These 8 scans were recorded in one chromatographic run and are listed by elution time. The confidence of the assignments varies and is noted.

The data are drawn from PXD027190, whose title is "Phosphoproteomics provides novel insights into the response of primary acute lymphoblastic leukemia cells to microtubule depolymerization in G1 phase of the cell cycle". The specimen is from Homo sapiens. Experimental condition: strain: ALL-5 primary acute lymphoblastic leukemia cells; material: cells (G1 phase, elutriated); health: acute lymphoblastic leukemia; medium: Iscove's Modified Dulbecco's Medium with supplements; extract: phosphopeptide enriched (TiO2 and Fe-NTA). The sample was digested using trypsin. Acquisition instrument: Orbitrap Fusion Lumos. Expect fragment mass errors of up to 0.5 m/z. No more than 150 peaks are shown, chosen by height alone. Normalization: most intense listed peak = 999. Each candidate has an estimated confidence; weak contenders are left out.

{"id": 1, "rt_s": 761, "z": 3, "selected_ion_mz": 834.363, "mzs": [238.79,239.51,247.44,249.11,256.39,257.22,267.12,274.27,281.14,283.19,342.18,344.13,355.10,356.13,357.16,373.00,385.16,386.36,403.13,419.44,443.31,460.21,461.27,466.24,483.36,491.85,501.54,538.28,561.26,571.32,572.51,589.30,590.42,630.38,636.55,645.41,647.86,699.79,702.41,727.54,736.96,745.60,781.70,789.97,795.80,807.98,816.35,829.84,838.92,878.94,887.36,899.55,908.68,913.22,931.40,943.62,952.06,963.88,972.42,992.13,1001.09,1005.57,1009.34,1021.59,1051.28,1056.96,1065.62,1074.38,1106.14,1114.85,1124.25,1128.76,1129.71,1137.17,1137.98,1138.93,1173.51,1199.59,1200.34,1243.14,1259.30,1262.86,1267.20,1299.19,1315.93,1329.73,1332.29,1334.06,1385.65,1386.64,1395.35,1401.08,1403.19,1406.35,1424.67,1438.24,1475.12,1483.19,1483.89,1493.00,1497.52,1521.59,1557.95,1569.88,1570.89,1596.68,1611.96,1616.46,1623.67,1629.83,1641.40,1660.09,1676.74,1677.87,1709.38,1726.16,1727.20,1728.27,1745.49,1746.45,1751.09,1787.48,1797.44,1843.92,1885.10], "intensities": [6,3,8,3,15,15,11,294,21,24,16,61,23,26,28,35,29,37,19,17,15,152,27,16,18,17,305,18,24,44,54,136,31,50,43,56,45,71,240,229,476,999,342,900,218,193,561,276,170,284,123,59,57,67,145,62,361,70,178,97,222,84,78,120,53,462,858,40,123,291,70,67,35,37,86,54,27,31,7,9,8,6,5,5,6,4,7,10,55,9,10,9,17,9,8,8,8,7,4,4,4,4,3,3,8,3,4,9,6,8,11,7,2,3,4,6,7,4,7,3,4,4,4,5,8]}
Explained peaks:
y2 274.27
y4 460.21
y5 589.30
y9 1005.57
y11 2+ 645.41
y13 2+ 702.41
y16 2+ 878.94
b1 386.36
b2 501.54
b3 630.38
b4 745.60
b6 931.40
b16 2+ 1021.59
y3-H2O 385.16
y5-H2O 571.32
y11-H2O 2+ 636.55
y13-H2O 1385.65
y14-H3PO4 2+ 736.96
y16-H3PO4 2+ 829.84
y17-H3PO4 2+ 887.36
y18-H3PO4 2+ 952.06
y18-H2O 2+ 992.13
y19-H3PO4 2+ 1009.34
b4-H2O 727.54
b11-H3PO4 2+ 699.79
b13-H3PO4 2+ 807.98
b16-H3PO4 2+ 972.42
b18-H3PO4 2+ 1065.62
y18 2+ or b17-H3PO4 2+ 1001.09
b18 2+ or b19-H3PO4 2+ 1114.85
y4 iso1 461.27
y5 iso1 590.42
y13-H2O iso1 1386.64
Best hit: (+229.16)-RDEDGES(+79.97)GGQRSEAEEGEVR
Estimated confidence: highly likely
Modifications: a TMT 6/10/11-plex tag on the N-terminus and phosphorylation on S7; Share of listed intensity explained: 60%; From protein: Band 4.1-like protein 1 (EPB41L1, Q9H4G0); Measured neutral mass: 2500.067 Da

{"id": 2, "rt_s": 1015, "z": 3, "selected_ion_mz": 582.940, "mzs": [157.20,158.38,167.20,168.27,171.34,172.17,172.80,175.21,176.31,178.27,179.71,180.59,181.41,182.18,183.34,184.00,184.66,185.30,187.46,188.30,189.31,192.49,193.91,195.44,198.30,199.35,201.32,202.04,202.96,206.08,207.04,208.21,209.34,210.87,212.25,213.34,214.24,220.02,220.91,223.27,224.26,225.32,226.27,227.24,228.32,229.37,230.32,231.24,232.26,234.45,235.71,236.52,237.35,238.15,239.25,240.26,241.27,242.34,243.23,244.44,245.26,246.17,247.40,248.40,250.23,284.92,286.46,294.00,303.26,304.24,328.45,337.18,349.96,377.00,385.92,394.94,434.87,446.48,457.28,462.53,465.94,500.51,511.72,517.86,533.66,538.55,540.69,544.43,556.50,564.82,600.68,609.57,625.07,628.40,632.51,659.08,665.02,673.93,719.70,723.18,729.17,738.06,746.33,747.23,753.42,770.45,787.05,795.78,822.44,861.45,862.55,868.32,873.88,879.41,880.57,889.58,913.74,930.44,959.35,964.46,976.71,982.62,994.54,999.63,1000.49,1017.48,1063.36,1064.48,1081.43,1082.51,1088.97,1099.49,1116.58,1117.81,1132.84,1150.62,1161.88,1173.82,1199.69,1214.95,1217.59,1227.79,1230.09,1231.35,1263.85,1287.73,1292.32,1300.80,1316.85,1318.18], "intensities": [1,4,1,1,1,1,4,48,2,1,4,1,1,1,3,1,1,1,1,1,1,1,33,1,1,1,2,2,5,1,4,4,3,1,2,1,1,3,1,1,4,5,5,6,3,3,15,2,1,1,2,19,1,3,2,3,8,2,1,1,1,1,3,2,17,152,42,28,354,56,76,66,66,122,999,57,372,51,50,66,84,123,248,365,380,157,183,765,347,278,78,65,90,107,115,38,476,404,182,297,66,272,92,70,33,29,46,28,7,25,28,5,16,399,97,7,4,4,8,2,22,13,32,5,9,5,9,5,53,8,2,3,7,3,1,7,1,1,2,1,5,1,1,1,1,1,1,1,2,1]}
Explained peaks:
y1 175.21
y4 533.66
y5 632.51
y6 719.70
y7 879.41
y8 994.54
y9 1081.43
y10 2+ 625.07
b1 2+ 193.91
b4 753.42
b5 2+ 434.87
b11 2+ 787.05
y7-H2O 861.45
y7-NH3 862.55
b3-H3PO4 2+ 284.92
b4-H3PO4 2+ 328.45
b5-H3PO4 770.45
b5-H3PO4 2+ 385.92
b6-H3PO4 2+ 465.94
b9-H3PO4 2+ 609.57
b11-H3PO4 2+ 738.06
y7 iso1 880.57
y9 iso1 1082.51
Best hit: (+229.16)-RLS(+79.97)SDC(+57.02)SVTQER
Estimated confidence: highly likely
Could also be: (+229.16)-RLSS(+79.97)DC(+57.02)SVTQER, less likely
Localization is not certain.
Modifications: a TMT 6/10/11-plex tag on the N-terminus, phosphorylation on S3 and carbamidomethylation on C6; Share of listed intensity explained: 40%; From protein: Serine/threonine-protein kinase Nek4 (NEK4, P51957); Measured neutral mass: 1745.798 Da

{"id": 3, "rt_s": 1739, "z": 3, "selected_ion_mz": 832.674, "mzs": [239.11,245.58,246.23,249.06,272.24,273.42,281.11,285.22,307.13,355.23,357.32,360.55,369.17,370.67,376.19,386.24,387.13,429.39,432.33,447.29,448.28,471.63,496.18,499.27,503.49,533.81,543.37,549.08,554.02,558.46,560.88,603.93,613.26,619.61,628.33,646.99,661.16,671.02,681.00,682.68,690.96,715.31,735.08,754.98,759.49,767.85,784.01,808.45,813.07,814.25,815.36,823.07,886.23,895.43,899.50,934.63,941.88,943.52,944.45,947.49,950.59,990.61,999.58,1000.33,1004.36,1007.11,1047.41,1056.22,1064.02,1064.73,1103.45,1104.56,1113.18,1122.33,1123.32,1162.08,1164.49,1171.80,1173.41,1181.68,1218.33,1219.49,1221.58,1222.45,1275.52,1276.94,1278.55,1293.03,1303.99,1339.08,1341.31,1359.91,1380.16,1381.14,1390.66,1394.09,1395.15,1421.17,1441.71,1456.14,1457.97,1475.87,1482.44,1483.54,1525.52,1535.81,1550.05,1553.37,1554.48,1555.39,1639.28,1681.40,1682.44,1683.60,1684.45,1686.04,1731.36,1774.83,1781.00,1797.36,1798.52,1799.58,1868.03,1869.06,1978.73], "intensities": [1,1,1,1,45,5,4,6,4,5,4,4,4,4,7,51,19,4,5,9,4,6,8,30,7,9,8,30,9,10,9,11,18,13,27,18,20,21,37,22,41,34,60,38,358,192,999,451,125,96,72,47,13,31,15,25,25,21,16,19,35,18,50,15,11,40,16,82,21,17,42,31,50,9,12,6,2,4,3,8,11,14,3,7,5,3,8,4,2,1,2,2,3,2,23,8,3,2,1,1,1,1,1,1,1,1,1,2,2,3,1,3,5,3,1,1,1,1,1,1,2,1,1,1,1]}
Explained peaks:
y2 272.24
y4 499.27
y5 628.33
y8 943.52
b8 1103.45
b11 1390.66
b16 2+ 999.58
b17 2+ 1056.22
b16-H3PO4 2+ 950.59
b18-H3PO4 2+ 1064.02
b8 iso1 1104.56
Best hit: (+229.16)-SS(+79.97)ESSC(+57.02)GVDGDYEDAELNPR
Estimated confidence: less likely
Could also be: (+229.16)-S(+79.97)SESSC(+57.02)GVDGDYEDAELNPR, less likely; (+229.16)-SSES(+79.97)SC(+57.02)GVDGDYEDAELNPR, less likely; (+229.16)-SSESS(+79.97)C(+57.02)GVDGDYEDAELNPR, less likely
Localization is not certain.
From protein: Breakpoint cluster region protein (BCR, P11274); Measured neutral mass: 2495.000 Da

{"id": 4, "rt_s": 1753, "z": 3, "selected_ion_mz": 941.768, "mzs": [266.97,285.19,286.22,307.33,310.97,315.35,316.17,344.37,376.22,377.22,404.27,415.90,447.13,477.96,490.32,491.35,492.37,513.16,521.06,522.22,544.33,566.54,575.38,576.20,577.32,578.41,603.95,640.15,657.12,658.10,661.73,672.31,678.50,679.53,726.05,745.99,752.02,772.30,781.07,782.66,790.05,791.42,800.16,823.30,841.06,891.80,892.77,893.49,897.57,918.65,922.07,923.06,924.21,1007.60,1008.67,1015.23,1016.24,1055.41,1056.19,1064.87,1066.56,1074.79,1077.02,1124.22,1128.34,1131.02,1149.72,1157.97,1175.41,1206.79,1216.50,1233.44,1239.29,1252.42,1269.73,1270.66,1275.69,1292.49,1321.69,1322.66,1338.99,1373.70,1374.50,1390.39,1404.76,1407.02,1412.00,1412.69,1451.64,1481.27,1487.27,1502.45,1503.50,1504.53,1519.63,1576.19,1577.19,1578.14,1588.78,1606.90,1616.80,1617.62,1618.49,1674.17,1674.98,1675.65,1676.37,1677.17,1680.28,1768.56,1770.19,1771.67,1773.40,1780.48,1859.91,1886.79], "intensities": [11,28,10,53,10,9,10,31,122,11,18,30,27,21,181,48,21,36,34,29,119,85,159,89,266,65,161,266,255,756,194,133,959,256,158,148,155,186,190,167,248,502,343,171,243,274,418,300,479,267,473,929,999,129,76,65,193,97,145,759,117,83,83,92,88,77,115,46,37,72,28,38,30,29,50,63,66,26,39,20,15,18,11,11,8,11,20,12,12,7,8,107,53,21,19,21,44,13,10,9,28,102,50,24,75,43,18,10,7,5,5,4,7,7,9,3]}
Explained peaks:
y1 376.22
y2 490.32
y3 577.32
y4 678.50
y5 791.42
y6 892.77
y8 1149.72
y8 2+ 575.38
y9 1206.79
y9 2+ 603.95
y10 1321.69
y10 2+ 661.73
y11 2+ 726.05
b1 344.37
b3 544.33
b4 672.31
b10 1502.45
b10 2+ 752.02
b11 1617.62
b17 2+ 1124.22
b6-NH3 897.57
b9-H3PO4 1275.69
b10-H3PO4 1404.76
b11-H3PO4 1519.63
b11-H2O 2+ 800.16
b16-H2O 2+ 1064.87
b19-H3PO4 2+ 1175.41
y1 iso1 377.22
y2 iso1 491.35
y3 iso1 578.41
y4 iso1 679.53
y10 iso1 1322.66
b10 iso1 1503.50
b11 iso1 1618.49
Best hit: (+229.16)-NSIQNQES(+79.97)YEDGPC(+57.02)TITSNK(+229.16)
Estimated confidence: highly likely
Modifications: a TMT 6/10/11-plex tag on the N-terminus, phosphorylation on S8, carbamidomethylation on C14 and a TMT 6/10/11-plex tag on K20; Share of listed intensity explained: 43%; From protein: Trafficking protein particle complex subunit 8 (TRAPPC8, Q9Y2L5); Measured neutral mass: 2822.282 Da

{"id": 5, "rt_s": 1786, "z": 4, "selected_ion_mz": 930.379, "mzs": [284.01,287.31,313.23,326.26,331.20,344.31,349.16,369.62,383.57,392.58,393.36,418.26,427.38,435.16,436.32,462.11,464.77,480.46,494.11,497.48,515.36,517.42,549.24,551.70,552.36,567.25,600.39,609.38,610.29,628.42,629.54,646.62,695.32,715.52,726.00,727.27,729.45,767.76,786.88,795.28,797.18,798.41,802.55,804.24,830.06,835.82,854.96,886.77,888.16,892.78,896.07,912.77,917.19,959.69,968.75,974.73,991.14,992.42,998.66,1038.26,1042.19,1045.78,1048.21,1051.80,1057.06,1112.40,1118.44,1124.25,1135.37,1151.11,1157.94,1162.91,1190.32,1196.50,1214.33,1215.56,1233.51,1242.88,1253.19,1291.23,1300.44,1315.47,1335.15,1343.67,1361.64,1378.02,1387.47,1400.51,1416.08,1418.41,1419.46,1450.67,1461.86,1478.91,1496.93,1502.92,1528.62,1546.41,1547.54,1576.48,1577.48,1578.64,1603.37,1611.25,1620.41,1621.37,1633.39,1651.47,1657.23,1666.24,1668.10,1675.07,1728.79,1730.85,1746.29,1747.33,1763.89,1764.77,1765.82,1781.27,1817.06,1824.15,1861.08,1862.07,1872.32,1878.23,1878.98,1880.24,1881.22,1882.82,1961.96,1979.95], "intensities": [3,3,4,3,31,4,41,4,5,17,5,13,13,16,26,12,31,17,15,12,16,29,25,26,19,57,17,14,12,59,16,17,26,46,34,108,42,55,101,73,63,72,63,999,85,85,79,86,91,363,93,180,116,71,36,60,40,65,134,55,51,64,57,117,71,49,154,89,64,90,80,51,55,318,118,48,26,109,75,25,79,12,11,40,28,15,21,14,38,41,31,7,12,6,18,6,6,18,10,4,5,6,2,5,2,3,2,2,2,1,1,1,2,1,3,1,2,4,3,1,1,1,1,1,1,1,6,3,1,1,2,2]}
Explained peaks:
y3 349.16
y5 567.25
y6 727.27
y7 798.41
y9 1042.19
y11 1214.33
y12 1361.64
y13 1418.41
b4 628.42
b5 715.52
b6 802.55
b16 2+ 892.78
b21 2+ 1151.11
b23 2+ 1253.19
y5-H2O 549.24
b15-H3PO4 2+ 795.28
b17-H3PO4 2+ 886.77
b20-H3PO4 2+ 1038.26
y11-H2O or b33 3+ 1196.50
b4 iso1 629.54
y13 iso1 1419.46
Best hit: (+229.16)-TPSLSSS(+79.97)GSSDGGTRPSSSQQGFGDDEAC(+57.02)SMDTN
Estimated confidence: less likely
Could also be: (+229.16)-TPSLSS(+79.97)SGSSDGGTRPSSSQQGFGDDEAC(+57.02)SMDTN, less likely; (+229.16)-TPSLS(+79.97)SSGSSDGGTRPSSSQQGFGDDEAC(+57.02)SMDTN, less likely; (+229.16)-TPSLSSSGSS(+79.97)DGGTRPSSSQQGFGDDEAC(+57.02)SMDTN, less likely
Localization is not certain.
Measured neutral mass: 3717.487 Da

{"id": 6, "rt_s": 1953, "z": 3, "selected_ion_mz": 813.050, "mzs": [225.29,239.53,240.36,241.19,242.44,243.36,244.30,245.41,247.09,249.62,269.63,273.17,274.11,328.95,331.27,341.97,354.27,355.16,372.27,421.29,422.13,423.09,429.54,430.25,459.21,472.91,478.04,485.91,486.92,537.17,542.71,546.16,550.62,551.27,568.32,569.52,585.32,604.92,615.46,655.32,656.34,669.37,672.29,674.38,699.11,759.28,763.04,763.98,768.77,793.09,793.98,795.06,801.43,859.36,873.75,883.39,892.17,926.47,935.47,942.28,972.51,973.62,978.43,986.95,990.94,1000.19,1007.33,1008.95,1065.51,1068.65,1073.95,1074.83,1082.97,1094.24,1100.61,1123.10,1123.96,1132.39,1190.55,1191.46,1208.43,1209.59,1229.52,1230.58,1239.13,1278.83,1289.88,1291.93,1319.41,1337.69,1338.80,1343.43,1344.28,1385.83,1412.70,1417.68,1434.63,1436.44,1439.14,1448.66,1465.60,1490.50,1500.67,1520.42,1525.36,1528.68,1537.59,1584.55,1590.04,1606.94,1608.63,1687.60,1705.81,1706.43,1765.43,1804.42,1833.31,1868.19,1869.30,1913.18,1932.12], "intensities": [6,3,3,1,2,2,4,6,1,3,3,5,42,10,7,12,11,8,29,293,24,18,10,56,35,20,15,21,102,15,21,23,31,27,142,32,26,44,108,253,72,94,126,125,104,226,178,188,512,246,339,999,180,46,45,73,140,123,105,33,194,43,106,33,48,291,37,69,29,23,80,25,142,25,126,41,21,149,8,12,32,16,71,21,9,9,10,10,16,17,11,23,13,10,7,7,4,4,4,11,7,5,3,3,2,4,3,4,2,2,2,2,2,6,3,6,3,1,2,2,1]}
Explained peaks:
y2 274.11
y3 421.29
y4 568.32
y5 655.32
y8 1007.33
y10 1208.43
y10 2+ 604.92
y11 2+ 669.37
b2 459.21
b4 674.38
b6 859.36
b6 2+ 430.25
b7 972.51
b7 2+ 486.92
b8 1100.61
b9 1229.52
b9 2+ 615.46
b10 2+ 672.29
b14 2+ 892.17
b15 2+ 935.47
b16 2+ 1008.95
b18 2+ 1132.39
y4-NH3 551.27
b15-H2O 2+ 926.47
b16-H2O 2+ 1000.19
b18-H2O 2+ 1123.10
b17 2+ or b18-H3PO4 2+ 1082.97
y3 iso1 422.13
y4 iso1 569.52
b7 iso1 973.62
y10 iso1 1209.59
b9 iso1 1230.58
Best hit: (+229.16)-TQSQQGLQENSS(+79.97)GQSFFVR
Estimated confidence: more likely than not
Could also be: (+229.16)-TQSQQGLQENS(+79.97)SGQSFFVR, less likely; (+229.16)-TQSQQGLQENSSGQS(+79.97)FFVR, less likely
Localization is not certain.
From protein: B-cell receptor CD22 (CD22, P20273); Measured neutral mass: 2436.128 Da

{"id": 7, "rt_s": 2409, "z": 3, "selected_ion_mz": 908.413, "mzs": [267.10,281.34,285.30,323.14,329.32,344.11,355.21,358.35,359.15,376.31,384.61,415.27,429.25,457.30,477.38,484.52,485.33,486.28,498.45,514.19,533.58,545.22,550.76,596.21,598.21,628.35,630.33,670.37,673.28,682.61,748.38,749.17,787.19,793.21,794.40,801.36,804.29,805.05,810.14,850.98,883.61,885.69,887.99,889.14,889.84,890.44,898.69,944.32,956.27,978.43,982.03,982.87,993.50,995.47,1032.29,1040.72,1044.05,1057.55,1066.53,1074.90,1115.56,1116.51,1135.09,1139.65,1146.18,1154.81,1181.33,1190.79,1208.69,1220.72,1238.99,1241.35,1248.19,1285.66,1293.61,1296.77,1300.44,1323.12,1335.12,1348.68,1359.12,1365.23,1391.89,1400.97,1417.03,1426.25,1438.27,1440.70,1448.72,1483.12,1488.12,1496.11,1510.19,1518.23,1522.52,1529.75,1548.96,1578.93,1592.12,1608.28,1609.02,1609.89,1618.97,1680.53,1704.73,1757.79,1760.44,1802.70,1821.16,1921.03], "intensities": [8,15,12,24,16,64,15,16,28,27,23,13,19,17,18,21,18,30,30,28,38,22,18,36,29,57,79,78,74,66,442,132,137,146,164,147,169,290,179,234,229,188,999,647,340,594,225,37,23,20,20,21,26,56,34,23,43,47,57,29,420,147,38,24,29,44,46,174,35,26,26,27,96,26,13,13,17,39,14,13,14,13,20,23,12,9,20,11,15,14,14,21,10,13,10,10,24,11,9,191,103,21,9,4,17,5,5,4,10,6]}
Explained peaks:
y3 344.11
y5 486.28
y7 628.35
y12 1115.56
y14 1285.66
y16 1529.75
b3 596.21
b7 995.47
b8 1066.53
b12 2+ 748.38
b13 1609.02
b13 2+ 805.05
b22 2+ 1190.79
b23 2+ 1248.19
b7-NH3 978.43
b14-H3PO4 2+ 804.29
b17-H3PO4 2+ 956.27
b21-H2O 2+ 1146.18
y12 iso1 1116.51
b13 iso1 1609.89
Best hit: (+229.16)-QAS(+79.97)AAQEAQEDGLPDTSSAAAADPL
Estimated confidence: highly likely
Modifications: a TMT 6/10/11-plex tag on the N-terminus and phosphorylation on S3; Share of listed intensity explained: 27%; From protein: Histone-lysine N-methyltransferase EHMT1 (EHMT1, Q9H9B1); Measured neutral mass: 2722.217 Da

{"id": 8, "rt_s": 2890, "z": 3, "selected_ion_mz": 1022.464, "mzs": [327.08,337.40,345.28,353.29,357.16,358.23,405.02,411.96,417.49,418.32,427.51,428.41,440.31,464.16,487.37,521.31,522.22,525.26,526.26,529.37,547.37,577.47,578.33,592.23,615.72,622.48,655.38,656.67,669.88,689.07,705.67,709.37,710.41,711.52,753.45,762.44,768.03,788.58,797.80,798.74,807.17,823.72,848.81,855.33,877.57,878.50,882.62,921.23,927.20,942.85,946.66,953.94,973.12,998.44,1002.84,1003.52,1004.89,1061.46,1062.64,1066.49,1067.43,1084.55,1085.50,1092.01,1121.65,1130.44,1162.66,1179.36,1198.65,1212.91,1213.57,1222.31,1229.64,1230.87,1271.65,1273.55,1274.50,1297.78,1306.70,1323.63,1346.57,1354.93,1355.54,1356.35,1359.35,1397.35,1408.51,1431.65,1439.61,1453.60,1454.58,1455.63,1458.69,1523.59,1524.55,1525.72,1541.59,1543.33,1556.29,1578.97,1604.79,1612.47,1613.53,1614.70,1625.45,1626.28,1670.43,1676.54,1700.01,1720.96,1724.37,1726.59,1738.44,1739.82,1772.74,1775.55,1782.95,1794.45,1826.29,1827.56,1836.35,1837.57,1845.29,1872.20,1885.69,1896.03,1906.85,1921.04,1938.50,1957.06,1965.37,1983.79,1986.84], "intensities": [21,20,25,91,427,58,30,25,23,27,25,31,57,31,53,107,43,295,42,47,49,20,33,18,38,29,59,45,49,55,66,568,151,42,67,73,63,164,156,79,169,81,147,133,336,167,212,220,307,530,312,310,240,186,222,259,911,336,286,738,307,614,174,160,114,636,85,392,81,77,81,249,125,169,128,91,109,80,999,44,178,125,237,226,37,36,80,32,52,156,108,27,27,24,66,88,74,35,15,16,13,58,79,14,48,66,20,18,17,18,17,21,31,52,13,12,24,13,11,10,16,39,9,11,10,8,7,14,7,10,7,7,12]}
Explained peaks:
y4 357.16
y5 428.41
y6 525.26
y8 709.37
y10 877.57
y12 1061.46
y14 1229.64
y16 1453.60
y17 1524.55
b2 418.32
b8 1084.55
b12 1541.59
b21 2+ 1179.36
y9-H2O 762.44
b3-H3PO4 487.37
b8-H2O 1066.49
b10-H2O 1323.63
b12-H2O 1523.59
b17-H3PO4 1906.85
b17-H3PO4 2+ 953.94
b21-H3PO4 2+ 1130.44
b23-H3PO4 2+ 1222.31
b28-H2O 2+ 1458.69
b17 2+ or b18-H3PO4 2+ 1002.84
b26-H3PO4 2+ or b25 2+ 1354.93
y4 iso1 358.23
y6 iso1 526.26
y8 iso1 710.41
y10 iso1 878.50
y12 iso1 1062.64
b8-H2O iso1 1067.43
b8 iso1 1085.50
y16 iso1 1454.58
Best hit: (+229.16)-STS(+79.97)PSDSLPC(+57.02)SLAGS(+79.97)PAPSPAPSPAPAGL
Estimated confidence: less likely
Could also be: (+229.16)-STS(+79.97)PSDSLPC(+57.02)S(+79.97)LAGSPAPSPAPSPAPAGL, less likely; (+229.16)-STS(+79.97)PSDS(+79.97)LPC(+57.02)SLAGSPAPSPAPSPAPAGL, less likely; (+229.16)-STS(+79.97)PS(+79.97)DSLPC(+57.02)SLAGSPAPSPAPSPAPAGL, less likely
Localization is not certain.
Measured neutral mass: 3064.370 Da